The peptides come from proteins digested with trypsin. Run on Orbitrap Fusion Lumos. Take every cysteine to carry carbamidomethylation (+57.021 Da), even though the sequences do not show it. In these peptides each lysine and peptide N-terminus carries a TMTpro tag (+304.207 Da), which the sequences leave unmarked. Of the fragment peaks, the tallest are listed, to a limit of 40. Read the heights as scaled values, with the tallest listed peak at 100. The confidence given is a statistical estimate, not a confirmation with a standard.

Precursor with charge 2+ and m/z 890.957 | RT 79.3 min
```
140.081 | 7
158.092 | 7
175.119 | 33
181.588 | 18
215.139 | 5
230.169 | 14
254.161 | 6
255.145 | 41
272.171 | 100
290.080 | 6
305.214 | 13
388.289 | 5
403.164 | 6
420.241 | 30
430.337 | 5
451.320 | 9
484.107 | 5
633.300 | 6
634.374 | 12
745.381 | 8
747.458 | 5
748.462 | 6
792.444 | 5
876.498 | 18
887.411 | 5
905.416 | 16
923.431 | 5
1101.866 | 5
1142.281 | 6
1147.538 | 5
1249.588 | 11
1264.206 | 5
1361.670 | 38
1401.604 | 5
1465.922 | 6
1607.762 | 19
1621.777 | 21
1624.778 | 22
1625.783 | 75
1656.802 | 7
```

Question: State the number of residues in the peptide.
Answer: The peptide is 13 residues long.

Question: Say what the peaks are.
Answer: 272.171: y2, 255.145: y2-NH3, 1361.670: y12, 175.119: y1, 420.241: b1, 876.498: b5, 905.416: y8, 305.214: cleaved tag, 634.374: b3, 745.381: y7, 158.092: y1-NH3, 403.164: int. LEC, 254.161: y2-H2O, 290.080: int. EC, 1147.538: y10, 215.139: int. IT, 747.458: b4, 887.411: y8-H2O

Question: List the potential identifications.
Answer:
1. DITLECISSGEPR 0.99

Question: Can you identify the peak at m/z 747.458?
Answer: Ion b4 is the peak at m/z 747.458: the first 4 residues (DITL), charge 1+.